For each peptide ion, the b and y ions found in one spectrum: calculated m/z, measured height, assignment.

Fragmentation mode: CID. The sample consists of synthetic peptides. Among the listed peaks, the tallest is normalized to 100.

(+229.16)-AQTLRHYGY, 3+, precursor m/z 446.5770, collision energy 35
182.081 (19%) y(1)
239.103 (14%) y(2)
301.207 (2%) b(1)
400.253 (27%) b(5) 2+
402.166 (13%) y(3)
404.709 (2%) y(6) 2+
429.266 (5%) b(2)
455.233 (4%) y(7) 2+
468.782 (64%) b(6) 2+
530.314 (6%) b(3)
539.225 (1%) y(4)
550.314 (63%) b(7) 2+
578.825 (100%) b(8) 2+
643.398 (2%) b(4)
695.326 (5%) y(5)
799.499 (3%) b(5)

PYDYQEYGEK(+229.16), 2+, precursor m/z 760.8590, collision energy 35
261.123 (6%) b(2)
376.276 (77%) y(1)
505.318 (17%) y(2)
539.214 (18%) b(4)
562.340 (100%) y(3)
667.272 (30%) b(5)
712.333 (5%) y(9) 2+
725.403 (96%) y(4)
796.315 (30%) b(6)
854.446 (71%) y(5)
959.378 (29%) b(7)
982.504 (41%) y(6)
1016.400 (4%) b(8)
1145.568 (36%) y(7)
1260.595 (26%) y(8)
1423.658 (2%) y(9)

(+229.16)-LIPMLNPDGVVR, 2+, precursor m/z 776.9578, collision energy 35
343.254 (41%) b(1)
430.277 (72%) y(4)
456.338 (55%) b(2)
545.304 (5%) y(5)
549.292 (2%) y(10) 2+
553.391 (1%) b(3)
605.834 (2%) y(11) 2+
642.357 (10%) y(6)
684.432 (7%) b(4)
756.400 (6%) y(7)
797.516 (9%) b(5)
869.484 (4%) y(8)
911.559 (20%) b(6)
1000.524 (3%) y(9)
1008.611 (2%) b(7)
1097.577 (100%) y(10)
1123.638 (52%) b(8)
1180.660 (1%) b(9)
1210.661 (16%) y(11)
1279.728 (1%) b(10)
1378.797 (3%) b(11)

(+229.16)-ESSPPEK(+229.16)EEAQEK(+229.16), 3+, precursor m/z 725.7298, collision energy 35
359.213 (25%) b(1)
376.276 (29%) y(1)
446.245 (22%) b(2)
505.318 (35%) y(2)
533.277 (47%) b(3)
607.345 (2%) b(7) 2+
630.330 (5%) b(4)
633.377 (23%) y(3)
660.382 (55%) y(7) 2+
671.866 (74%) b(8) 2+
704.414 (65%) y(4)
736.388 (50%) b(9) 2+
771.906 (33%) b(10) 2+
773.430 (24%) y(9) 2+
821.956 (100%) y(10) 2+
833.457 (25%) y(5)
835.935 (20%) b(11) 2+
856.425 (34%) b(6)
865.472 (41%) y(11) 2+
900.457 (65%) b(12) 2+
908.988 (49%) y(12) 2+
962.499 (13%) y(6)
1213.683 (1%) b(7)
1319.757 (2%) y(7)
1342.725 (1%) b(8)
1448.800 (1%) y(8)
1471.768 (3%) b(9)
1545.852 (2%) y(9)
1642.905 (2%) y(10)

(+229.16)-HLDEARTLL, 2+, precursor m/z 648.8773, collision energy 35
362.695 (3%) b(4) 2+
367.229 (18%) b(1)
398.214 (2%) b(5) 2+
476.264 (21%) b(6) 2+
480.313 (11%) b(2)
502.335 (2%) y(4)
526.788 (12%) b(7) 2+
573.372 (58%) y(5)
583.330 (26%) b(8) 2+
595.340 (100%) b(3)
702.414 (80%) y(6)
724.383 (45%) b(4)
795.420 (6%) b(5)
817.441 (17%) y(7)
930.525 (24%) y(8)

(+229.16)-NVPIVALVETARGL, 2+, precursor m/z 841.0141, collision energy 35
344.213 (39%) b(1)
345.224 (4%) y(3)
373.214 (3%) y(7) 2+
416.262 (6%) y(4)
443.282 (36%) b(2)
514.809 (1%) y(10) 2+
517.309 (12%) y(5)
540.334 (4%) b(3)
619.877 (3%) y(12) 2+
646.352 (10%) y(6)
653.418 (14%) b(4)
745.420 (12%) y(7)
746.956 (25%) b(12) 2+
752.487 (18%) b(5)
775.467 (98%) b(13) 2+
823.524 (54%) b(6)
858.504 (4%) y(8)
929.541 (13%) y(9)
936.608 (7%) b(7)
1028.610 (8%) y(10)
1035.676 (6%) b(8)
1141.694 (5%) y(11)
1164.719 (8%) b(9)
1238.747 (100%) y(12)
1265.767 (1%) b(10)
1336.804 (2%) b(11)
1337.815 (11%) y(13)

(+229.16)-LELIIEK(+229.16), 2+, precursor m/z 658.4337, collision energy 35
343.254 (40%) b(1)
376.276 (2%) y(1)
422.789 (10%) y(5) 2+
472.297 (100%) b(2)
487.310 (5%) y(6) 2+
505.318 (2%) y(2)
585.381 (44%) b(3)
618.402 (50%) y(3)
698.465 (39%) b(4)
731.486 (49%) y(4)
844.570 (95%) y(5)
973.613 (91%) y(6)